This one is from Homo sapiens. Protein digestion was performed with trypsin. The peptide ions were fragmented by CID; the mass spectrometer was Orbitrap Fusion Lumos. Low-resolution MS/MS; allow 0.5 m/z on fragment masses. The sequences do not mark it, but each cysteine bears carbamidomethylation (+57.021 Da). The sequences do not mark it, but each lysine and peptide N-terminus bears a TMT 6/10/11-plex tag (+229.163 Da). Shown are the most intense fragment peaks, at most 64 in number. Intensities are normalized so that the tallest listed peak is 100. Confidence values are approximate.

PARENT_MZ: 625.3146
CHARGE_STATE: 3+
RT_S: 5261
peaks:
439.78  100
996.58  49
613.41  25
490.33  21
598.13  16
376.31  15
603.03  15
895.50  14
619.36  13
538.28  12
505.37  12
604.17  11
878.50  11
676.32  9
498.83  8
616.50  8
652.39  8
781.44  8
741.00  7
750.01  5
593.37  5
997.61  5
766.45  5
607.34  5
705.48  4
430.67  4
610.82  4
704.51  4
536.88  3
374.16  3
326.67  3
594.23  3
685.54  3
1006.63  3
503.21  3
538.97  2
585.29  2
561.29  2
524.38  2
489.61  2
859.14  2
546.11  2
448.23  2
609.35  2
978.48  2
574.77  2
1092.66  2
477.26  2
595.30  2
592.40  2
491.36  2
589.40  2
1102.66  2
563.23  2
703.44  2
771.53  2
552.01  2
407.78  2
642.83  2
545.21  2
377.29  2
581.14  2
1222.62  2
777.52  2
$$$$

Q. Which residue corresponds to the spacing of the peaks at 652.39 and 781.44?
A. Spacing 129.05 -> glutamate (E), residue mass 129.04.

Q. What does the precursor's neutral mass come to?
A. M = (m/z − 1.00728) × 3 = 1872.922 Da.

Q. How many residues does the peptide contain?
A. Residue count: 11.

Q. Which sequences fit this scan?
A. PFEYETPEM(ox)EK [99%]

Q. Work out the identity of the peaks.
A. 376.31 [y1], 505.37 [y2], 652.39 [y3], 781.44 [y4], 878.50 [y5], 439.78 [y5++], 490.33 [y6++], 766.45 [b4], 895.50 [b5], 448.23 [b5++], 996.58 [b6], 498.83 [b6++], 1222.62 [b8], 685.54 [b9++], 750.01 [b10++], 585.29 [b3-H2O], 978.48 [b6-H2O], 538.28 [b7-H2O++], 603.03 [b8-H2O++], 676.32 [b9-H2O++], 741.00 [b10-H2O++], 619.36 [precursor-H2O+++], 377.29 [y1 isotope], 997.61 [b6 isotope]

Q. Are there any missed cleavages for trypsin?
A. No site was missed.

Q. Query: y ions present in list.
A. y1, y2, y3, y4, y5 and y6.

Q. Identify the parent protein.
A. Gamma-interferon-inducible protein 16 (IFI16, Q16666), residues 215 to 225.